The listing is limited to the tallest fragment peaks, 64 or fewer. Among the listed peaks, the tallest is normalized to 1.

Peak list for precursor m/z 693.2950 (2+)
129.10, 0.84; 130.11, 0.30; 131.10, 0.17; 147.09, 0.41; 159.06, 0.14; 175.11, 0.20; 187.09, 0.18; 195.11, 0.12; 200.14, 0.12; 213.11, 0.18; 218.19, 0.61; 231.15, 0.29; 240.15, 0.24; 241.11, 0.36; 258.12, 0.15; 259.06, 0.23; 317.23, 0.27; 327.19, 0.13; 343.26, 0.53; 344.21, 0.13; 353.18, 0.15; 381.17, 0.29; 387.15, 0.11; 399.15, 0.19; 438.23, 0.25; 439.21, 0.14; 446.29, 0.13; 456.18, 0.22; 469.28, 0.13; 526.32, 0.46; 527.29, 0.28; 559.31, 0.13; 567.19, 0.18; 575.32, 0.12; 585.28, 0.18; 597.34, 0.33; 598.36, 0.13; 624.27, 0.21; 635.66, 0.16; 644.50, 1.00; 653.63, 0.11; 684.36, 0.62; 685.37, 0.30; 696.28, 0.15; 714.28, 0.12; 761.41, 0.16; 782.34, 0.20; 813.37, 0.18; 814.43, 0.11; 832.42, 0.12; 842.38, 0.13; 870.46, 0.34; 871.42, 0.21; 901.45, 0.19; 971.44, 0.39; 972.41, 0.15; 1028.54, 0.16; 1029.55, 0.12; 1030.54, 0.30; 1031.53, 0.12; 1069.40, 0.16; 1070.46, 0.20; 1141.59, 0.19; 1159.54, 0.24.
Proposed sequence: EGAS(ph)EEEINLSK (confidence 60%); else EGASEEEINLS(ph)K (confidence 40%)
Positional isomers that this scan does not fully resolve.
Matched peaks under the best match: 147.09 y1 +K; 832.42 y7; 187.09 b2 +EG; 258.12 b3 +A; 129.10 y1-H2O; 1030.54 y9-H3PO4; 240.15 b3-H2O; 327.19 b4-H3PO4; 456.18 b5-H3PO4; 585.28 b6-H3PO4; 714.28 b7-H3PO4; 1141.59 b11-H3PO4; 159.06 a2; 644.50 prec-H3PO4++; 684.36 prec-H2O++; 1031.53 y9-H3PO4 13C

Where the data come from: In terms of species, the sample is from Mus musculus. These spectra were measured on Orbitrap Fusion Lumos. The fragment scans are low resolution (about ±0.5 m/z).